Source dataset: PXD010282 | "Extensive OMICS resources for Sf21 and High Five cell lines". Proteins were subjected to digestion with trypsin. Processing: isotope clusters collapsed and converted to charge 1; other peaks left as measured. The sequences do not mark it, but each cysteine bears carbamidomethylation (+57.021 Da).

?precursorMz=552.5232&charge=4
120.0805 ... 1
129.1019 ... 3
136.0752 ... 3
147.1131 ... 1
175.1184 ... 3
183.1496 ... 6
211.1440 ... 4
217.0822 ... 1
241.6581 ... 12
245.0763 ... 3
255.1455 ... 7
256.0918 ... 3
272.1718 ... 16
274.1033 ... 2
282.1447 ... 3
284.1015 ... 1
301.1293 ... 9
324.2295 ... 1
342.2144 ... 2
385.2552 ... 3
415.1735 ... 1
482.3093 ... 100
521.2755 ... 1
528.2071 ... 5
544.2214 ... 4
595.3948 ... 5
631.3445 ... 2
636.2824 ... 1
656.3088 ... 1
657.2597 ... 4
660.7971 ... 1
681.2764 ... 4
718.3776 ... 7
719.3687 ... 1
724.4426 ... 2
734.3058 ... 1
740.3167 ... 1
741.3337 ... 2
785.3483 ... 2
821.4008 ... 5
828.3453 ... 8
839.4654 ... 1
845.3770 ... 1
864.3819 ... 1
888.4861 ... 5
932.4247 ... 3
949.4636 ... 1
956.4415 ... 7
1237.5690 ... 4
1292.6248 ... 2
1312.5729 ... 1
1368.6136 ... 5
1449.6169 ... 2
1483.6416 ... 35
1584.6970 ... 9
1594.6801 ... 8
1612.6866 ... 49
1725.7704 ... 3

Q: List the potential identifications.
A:
  YHNEHFKPPSMDELPIPR: confident, 99%

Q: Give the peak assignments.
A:
175.1184  y1
272.1718  y2
385.2552  y3
482.3093  y4
241.6581  y4++
595.3948  y5
724.4426  y6
839.4654  y7
301.1293  b2
415.1735  b3
544.2214  b4
681.2764  b5
828.3453  b6
956.4415  b7
1237.5690  b10
1368.6136  b11
1483.6416  b12
1612.6866  b13
1725.7704  b14
255.1455  y2-NH3
1594.6801  b13-H2O
1584.6970  a13
183.1496  internal LP-CO
211.1440  internal LP
217.0822  internal DE-CO
245.0763  internal DE
282.1447  internal PPS
324.2295  internal LPI
657.2597  internal PPSMDE
120.0805  Imm-F
136.0752  Imm-Y

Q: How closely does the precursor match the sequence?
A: With a calculated m/z of 552.5230, the error comes to +0.3 ppm.

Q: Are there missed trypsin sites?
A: No site was missed.